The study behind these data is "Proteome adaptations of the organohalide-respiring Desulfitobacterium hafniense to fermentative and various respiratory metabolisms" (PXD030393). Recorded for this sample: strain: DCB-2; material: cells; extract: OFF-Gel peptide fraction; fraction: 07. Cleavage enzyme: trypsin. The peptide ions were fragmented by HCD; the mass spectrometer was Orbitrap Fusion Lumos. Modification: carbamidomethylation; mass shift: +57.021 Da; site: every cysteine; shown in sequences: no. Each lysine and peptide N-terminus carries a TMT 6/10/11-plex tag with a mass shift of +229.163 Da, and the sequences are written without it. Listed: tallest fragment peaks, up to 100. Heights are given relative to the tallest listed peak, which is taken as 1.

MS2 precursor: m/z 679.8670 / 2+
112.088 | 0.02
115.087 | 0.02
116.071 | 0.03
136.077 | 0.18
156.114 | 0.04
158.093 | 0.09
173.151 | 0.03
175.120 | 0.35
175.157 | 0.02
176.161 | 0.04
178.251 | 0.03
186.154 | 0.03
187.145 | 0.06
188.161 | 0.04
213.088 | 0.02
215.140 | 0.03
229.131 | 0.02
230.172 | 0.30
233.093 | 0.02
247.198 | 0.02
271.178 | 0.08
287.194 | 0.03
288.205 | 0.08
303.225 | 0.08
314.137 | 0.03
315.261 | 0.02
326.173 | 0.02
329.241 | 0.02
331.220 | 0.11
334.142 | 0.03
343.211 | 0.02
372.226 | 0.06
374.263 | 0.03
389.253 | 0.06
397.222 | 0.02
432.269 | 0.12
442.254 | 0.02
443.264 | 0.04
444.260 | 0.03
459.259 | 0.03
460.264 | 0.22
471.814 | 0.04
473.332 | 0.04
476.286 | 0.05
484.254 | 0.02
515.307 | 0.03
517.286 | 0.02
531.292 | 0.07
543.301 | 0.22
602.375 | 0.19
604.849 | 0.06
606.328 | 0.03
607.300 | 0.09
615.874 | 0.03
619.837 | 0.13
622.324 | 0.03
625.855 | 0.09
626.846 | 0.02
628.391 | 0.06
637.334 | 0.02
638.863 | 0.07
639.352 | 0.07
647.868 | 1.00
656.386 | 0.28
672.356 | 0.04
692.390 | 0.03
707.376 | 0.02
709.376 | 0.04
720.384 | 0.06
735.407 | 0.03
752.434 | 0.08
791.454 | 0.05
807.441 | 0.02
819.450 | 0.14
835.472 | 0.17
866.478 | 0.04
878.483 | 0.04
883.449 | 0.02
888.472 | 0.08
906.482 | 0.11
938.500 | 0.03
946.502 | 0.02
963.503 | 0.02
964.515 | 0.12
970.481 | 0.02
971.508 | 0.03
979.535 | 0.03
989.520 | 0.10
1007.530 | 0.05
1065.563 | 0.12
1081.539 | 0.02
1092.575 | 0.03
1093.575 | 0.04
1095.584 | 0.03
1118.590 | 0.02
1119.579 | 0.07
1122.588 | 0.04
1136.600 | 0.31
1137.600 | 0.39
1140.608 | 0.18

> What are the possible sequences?
TEM(ox)IYSTLR
Estimated confidence: very high, 99%

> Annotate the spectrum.
647.868,prec-CH4SO^2
175.120,y1
230.172,tag ion
656.386,b4-CH4SO
543.301,b3-CH4SO
460.264,b2
136.077,immonium Y
835.472,y7-CH4SO
819.450,b5-CH4SO
964.515,y8-CH4SO
432.269,a2
331.220,b1
906.482,b6-CH4SO
607.300,b3
158.093,y1-NH3
752.434,y6
271.178,y2-NH3
303.225,a1
288.205,y2
639.352,y5
720.384,b4
389.253,y3
372.226,y3-NH3
1007.530,b7-CH4SO
476.286,y4
622.324,y5-NH3
459.259,y4-NH3
735.407,y6-NH3
692.390,a4
883.449,b5
970.481,b6
442.254,b2-H2O
112.088,immonium R-NH3

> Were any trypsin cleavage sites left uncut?
Missed cleavages: none.

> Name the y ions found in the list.
y1, y2, y3, y4, y5 and y6.